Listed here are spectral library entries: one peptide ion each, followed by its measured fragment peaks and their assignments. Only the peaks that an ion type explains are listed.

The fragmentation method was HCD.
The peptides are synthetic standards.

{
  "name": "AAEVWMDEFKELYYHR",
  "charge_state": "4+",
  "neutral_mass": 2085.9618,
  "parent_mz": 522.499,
  "peaks": [[115.087,460,"a2"],[136.076,99,"imm. Y"],[143.082,546,"b2"],[159.092,294,"imm. W"],[173.092,79,"internal AE-CO"],[175.119,69,"y1"],[201.088,171,"internal AE"],[201.123,302,"internal EV-CO"],[211.107,53,"internal EV-H2O"],[229.118,94,"internal EV"],[258.160,88,"internal VW-CO"],[272.124,284,"b3"],[286.155,130,"internal VW"],[312.178,78,"y2"],[319.656,55,"y4^2"],[475.241,203,"y3"],[510.908,147,"y11^3"],[572.933,387,"y12^3"],[578.301,115,"y8^2"],[605.954,166,"y13^3"],[638.303,237,"y4"],[642.824,119,"y9^2"],[700.335,693,"y10^2"],[751.389,84,"y5"],[765.856,1000,"y11^2"],[858.896,817,"y12^2"],[880.429,94,"y6"],[908.430,119,"y13^2"]]
}
Posterior probability: 0.99

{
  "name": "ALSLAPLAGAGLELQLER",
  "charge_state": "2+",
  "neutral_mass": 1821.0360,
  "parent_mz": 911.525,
  "peaks": [[175.119,27,"y1"],[272.160,48,"b3"],[304.160,26,"y2"],[357.249,24,"a4"],[367.233,75,"b4-H2O"],[385.244,76,"b4"],[417.246,43,"y3"],[428.287,135,"a5"],[438.271,185,"b5-H2O"],[456.281,436,"b5"],[545.304,44,"y4"],[553.337,22,"b6"],[648.407,21,"b7-H2O"],[658.387,52,"y5"],[666.419,61,"b7"],[683.888,605,"y13^2"],[719.411,173,"y14^2"],[737.456,138,"b8"],[775.949,40,"y15^2"],[787.434,57,"y6"],[794.476,33,"b9"],[819.464,75,"y16^2"],[865.513,76,"b10"],[900.514,33,"y7"],[902.527,76,"precursor-H2O^2"],[957.536,165,"y8"],[1028.573,68,"y9"],[1035.618,28,"b12"],[1085.595,323,"y10"],[1156.631,109,"y11"],[1366.769,1000,"y13"],[1437.806,90,"y14"]]
}
Posterior probability: 0.99

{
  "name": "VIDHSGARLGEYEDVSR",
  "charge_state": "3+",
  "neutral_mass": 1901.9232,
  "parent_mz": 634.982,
  "peaks": [[110.071,382,"imm. H"],[136.076,111,"imm. Y"],[175.119,270,"y1"],[185.165,494,"a2"],[213.160,82,"b2"],[225.098,209,"internal HS"],[245.123,85,"y2-NH3"],[253.093,305,"internal DH"],[361.220,492,"y3"],[476.243,115,"y4"],[525.922,208,"y14^3"],[564.262,88,"y15^3"],[605.292,64,"y5"],[676.333,350,"y12^2"],[710.842,89,"y13-H2O^2"],[719.850,1000,"y13^2"],[768.353,124,"y6"],[779.377,92,"y14-H2O^2"],[779.873,111,"y14-NH3^2"],[788.381,805,"y14^2"],[836.887,82,"y15-H2O^2"],[837.387,129,"y15-NH3^2"],[845.893,573,"y15^2"],[902.437,83,"y16^2"],[954.411,127,"y8"],[1067.497,100,"y9"]]
}
Posterior probability: 0.99